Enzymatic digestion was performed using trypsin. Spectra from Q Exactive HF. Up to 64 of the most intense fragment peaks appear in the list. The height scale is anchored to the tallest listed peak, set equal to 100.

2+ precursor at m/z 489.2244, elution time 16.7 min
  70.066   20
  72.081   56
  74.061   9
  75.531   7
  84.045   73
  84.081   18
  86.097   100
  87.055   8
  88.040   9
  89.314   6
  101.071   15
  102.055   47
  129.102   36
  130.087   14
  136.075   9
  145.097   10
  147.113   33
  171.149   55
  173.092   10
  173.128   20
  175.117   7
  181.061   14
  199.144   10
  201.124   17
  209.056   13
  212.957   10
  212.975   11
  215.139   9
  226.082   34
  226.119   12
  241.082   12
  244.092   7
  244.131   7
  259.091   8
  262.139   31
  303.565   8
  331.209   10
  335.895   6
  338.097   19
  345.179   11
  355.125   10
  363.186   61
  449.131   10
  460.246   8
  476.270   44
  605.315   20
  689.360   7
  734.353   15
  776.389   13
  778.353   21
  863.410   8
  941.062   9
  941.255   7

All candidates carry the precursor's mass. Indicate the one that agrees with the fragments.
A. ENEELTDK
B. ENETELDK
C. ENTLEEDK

Pick A, ENEELTDK. Ion matches (b and y): 7 for A, 5 for B and 4 for C.

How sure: 0.99
Peak annotations: 147.113 [y1 +K], 262.139 [y2 +D], 363.186 [y3 +T], 476.270 [y4 +L], 605.315 [y5 +E], 734.353 [y6 +E], 244.092 [b2 +EN], 129.102 [y1-H2O], 130.087 [y1-NH3], 244.131 [y2-H2O], 345.179 [y3-H2O], 226.082 [b2-H2O], 355.125 [b3-H2O], 102.055 [a1], 215.139 [int(LT)], 241.082 [int(EE-H2O)], 259.091 [int(EE)], 74.061 [imm(T)], 84.045 [imm(E-H2O)], 84.081 [imm(K-NH3)], 86.097 [imm(L/I)], 87.055 [imm(N)], 88.040 [imm(D)]